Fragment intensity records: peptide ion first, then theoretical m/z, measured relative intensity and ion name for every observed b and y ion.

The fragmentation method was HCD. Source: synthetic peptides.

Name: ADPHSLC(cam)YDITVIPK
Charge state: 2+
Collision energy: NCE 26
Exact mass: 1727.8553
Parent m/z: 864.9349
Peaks
147.11 (30) <y1>
244.17 (388) <y2>
357.25 (49) <y3>
421.18 (41) <b4>
456.32 (10) <y4>
508.22 (27) <b5>
557.37 (24) <y5>
586.76 (9) <b10²⁺>
621.30 (14) <b6>
637.28 (34) <b11²⁺>
670.45 (20) <y6>
686.81 (10) <b12²⁺>
723.38 (40) <y12²⁺>
771.90 (1000) <y13²⁺>
944.39 (11) <b8>
948.54 (25) <y8>
1059.42 (23) <b9>
1108.57 (54) <y9>
1172.50 (22) <b10>
1221.65 (40) <y10>
1273.55 (24) <b11>
1308.69 (102) <y11>
1372.62 (41) <b12>
1485.70 (103) <b13>
$$$$

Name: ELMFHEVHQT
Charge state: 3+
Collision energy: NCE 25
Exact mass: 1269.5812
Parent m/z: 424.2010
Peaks
120.07 (27) <y1>
243.13 (20) <b2>
248.12 (84) <y2>
307.15 (1) <y5²⁺>
374.17 (1) <b3>
375.68 (476) <y6²⁺>
385.18 (59) <y3>
394.18 (8) <b6²⁺>
449.21 (1000) <y7²⁺>
484.25 (41) <y4>
512.24 (18) <b8²⁺>
514.73 (933) <y8²⁺>
571.28 (49) <y9²⁺>
576.27 (9) <b9²⁺>
613.29 (120) <y5>
658.30 (2) <b5>
750.35 (83) <y6>
787.34 (1) <b6>
886.41 (3) <b7>
897.42 (21) <y7>
$$$$

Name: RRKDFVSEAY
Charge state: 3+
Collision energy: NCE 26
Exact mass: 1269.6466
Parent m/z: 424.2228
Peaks
182.08 (372) <y1>
221.16 (2) <b3²⁺>
253.12 (75) <y2>
278.67 (36) <b4²⁺>
313.21 (2) <b2>
352.20 (7) <b5²⁺>
401.74 (26) <b6²⁺>
441.30 (2) <b3>
445.25 (37) <b7²⁺>
509.78 (705) <b8²⁺>
545.29 (1000) <b9²⁺>
556.33 (11) <b4>
$$$$

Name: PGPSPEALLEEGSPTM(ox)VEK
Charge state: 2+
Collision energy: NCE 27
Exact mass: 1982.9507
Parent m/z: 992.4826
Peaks
147.11 (320) <y1>
276.16 (261) <y2>
339.17 (1000) <b4>
375.22 (265) <y3>
522.26 (140) <y4>
565.26 (391) <b6>
618.29 (137) <y11²⁺>
636.30 (379) <b7>
720.36 (480) <y6>
749.38 (555) <b8>
823.40 (326) <y15²⁺>
862.47 (437) <b9>
864.41 (526) <y8>
915.45 (505) <y17²⁺>
943.96 (180) <y18²⁺>
991.51 (379) <b10>
1120.55 (418) <b11>
1122.50 (432) <y10>
1235.58 (377) <y11>
1264.61 (368) <b13>
1348.67 (211) <y12>
1419.70 (248) <y13>
1645.80 (486) <y15>
$$$$

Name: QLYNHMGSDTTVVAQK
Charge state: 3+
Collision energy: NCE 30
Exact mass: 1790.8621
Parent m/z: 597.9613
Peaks
147.11 (320) <y1>
242.15 (187) <b2>
275.17 (262) <y2>
346.21 (728) <y3>
445.28 (1000) <y4>
544.35 (887) <y5>
637.31 (253) <y12²⁺>
645.39 (612) <y6>
694.34 (146) <y13²⁺>
746.44 (300) <y7>
775.87 (395) <y14²⁺>
832.41 (144) <y15²⁺>
861.47 (154) <y8>
948.50 (133) <y9>
1005.52 (608) <y10>
1136.56 (153) <y11>
$$$$

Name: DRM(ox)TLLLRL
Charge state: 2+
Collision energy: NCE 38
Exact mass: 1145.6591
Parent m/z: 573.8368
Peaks
132.10 (213) <y1>
272.14 (241) <b2>
288.20 (234) <y2>
401.29 (331) <y3>
508.29 (150) <b8²⁺>
514.37 (481) <y4>
516.32 (414) <y8²⁺>
627.46 (1000) <y5>
633.30 (159) <b5>
728.50 (482) <y6>
746.39 (250) <b6>
859.47 (166) <b7>
$$$$

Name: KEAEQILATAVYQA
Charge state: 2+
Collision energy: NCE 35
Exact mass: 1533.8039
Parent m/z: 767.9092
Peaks
218.11 (780) <y2>
258.14 (186) <b2>
329.18 (168) <b3>
381.18 (223) <y3>
406.73 (224) <b7²⁺>
492.77 (79) <b9²⁺>
586.28 (478) <b5>
699.37 (1000) <b6>
$$$$

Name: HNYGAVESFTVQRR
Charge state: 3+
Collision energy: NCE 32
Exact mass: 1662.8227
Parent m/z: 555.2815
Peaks
175.12 (60) <y1>
208.09 (5) <b3²⁺>
252.11 (261) <b2>
279.68 (3) <y4²⁺>
321.65 (3) <b6²⁺>
330.20 (4) <y5²⁺>
403.74 (5) <y6²⁺>
415.17 (32) <b3>
447.25 (132) <y7²⁺>
459.28 (9) <y3>
472.19 (4) <b4>
511.77 (19) <y8²⁺>
543.23 (35) <b5>
558.35 (11) <y4>
561.31 (30) <y9²⁺>
596.83 (40) <y10²⁺>
625.34 (294) <y11²⁺>
659.39 (11) <y5>
706.87 (693) <y12²⁺>
745.36 (14) <b13²⁺>
763.89 (1000) <y13²⁺>
771.34 (26) <b7>
858.37 (11) <b8>
893.50 (14) <y7>
1022.54 (10) <y8>
$$$$

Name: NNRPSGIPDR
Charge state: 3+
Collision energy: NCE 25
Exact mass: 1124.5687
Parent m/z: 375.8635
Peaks
175.12 (165) <y1>
193.10 (3) <b3²⁺>
194.10 (327) <y3²⁺>
229.09 (9) <b2>
241.63 (1) <b4²⁺>
250.65 (3) <y4²⁺>
285.14 (3) <b5²⁺>
290.15 (66) <y2>
313.65 (20) <b6²⁺>
370.20 (18) <b7²⁺>
371.20 (12) <y7²⁺>
385.19 (30) <b3>
387.20 (1000) <y3>
449.25 (90) <y8²⁺>
500.28 (11) <y4>
506.27 (199) <y9²⁺>
557.30 (25) <y5>
569.28 (10) <b5>
626.30 (382) <b6>
644.34 (18) <y6>
739.38 (44) <b7>
741.39 (18) <y7>
$$$$

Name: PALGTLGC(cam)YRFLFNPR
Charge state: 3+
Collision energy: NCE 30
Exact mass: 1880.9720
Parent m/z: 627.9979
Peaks
169.10 (456) <b2>
175.12 (61) <y1>
282.18 (114) <b3>
339.20 (33) <b4>
386.21 (14) <y3>
440.25 (15) <b5>
533.28 (29) <y4>
556.80 (23) <y8²⁺>
618.81 (17) <b11²⁺>
665.33 (162) <y10²⁺>
675.36 (17) <b12²⁺>
721.87 (160) <y11²⁺>
772.40 (171) <y12²⁺>
793.44 (35) <y6>
800.91 (835) <y13²⁺>
857.45 (1000) <y14²⁺>
892.97 (628) <y15²⁺>
$$$$

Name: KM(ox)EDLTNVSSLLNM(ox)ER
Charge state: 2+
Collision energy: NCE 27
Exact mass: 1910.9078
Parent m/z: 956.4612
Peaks
175.12 (153) <y1>
276.14 (169) <b2>
304.16 (65) <y2>
405.18 (99) <b3>
451.20 (76) <y3>
520.21 (332) <b4>
565.24 (280) <y4>
633.29 (215) <b5>
678.32 (245) <y5>
734.34 (163) <b6>
791.41 (148) <y6>
848.38 (124) <b7>
878.44 (297) <y7>
947.45 (913) <b8>
965.47 (1000) <y8>
1034.48 (94) <b9>
1064.54 (266) <y9>
1121.51 (39) <b10>
1178.58 (370) <y10>
1234.60 (60) <b11>
1279.63 (439) <y11>
1347.68 (105) <b12>
1392.72 (245) <y12>
1461.73 (28) <b13>
1507.74 (125) <y13>
1608.76 (20) <b14>
1636.78 (180) <y14>
1737.80 (30) <b15>
1783.82 (55) <y15>
$$$$

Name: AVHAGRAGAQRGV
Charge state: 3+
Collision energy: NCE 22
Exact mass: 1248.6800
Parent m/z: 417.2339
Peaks
171.11 (84) <b2>
175.11 (2) <y2>
296.67 (9) <b6²⁺>
308.17 (158) <b3>
331.21 (3) <y3>
332.19 (3) <b7²⁺>
379.21 (32) <b4>
396.22 (5) <b9²⁺>
407.74 (6) <y8²⁺>
436.25 (221) <y9²⁺>
459.27 (10) <y4>
471.77 (820) <y10²⁺>
530.30 (7) <y5>
540.29 (1000) <y11²⁺>
587.33 (8) <y6>
589.83 (22) <y12²⁺>
658.36 (9) <y7>
$$$$

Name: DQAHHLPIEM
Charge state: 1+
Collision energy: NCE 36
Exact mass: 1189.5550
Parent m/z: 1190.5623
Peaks
244.09 (26) <b2>
279.10 (21) <y2>
315.13 (27) <b3>
392.18 (6) <y3>
452.19 (587) <b4>
489.24 (149) <y4>
589.25 (1000) <b5>
602.32 (34) <y5>
702.33 (603) <b6>
739.38 (58) <y6>
799.38 (19) <b7>
876.44 (18) <y7>
912.47 (28) <b8>
947.48 (3) <y8>
1041.51 (25) <b9>
1075.54 (9) <y9>
$$$$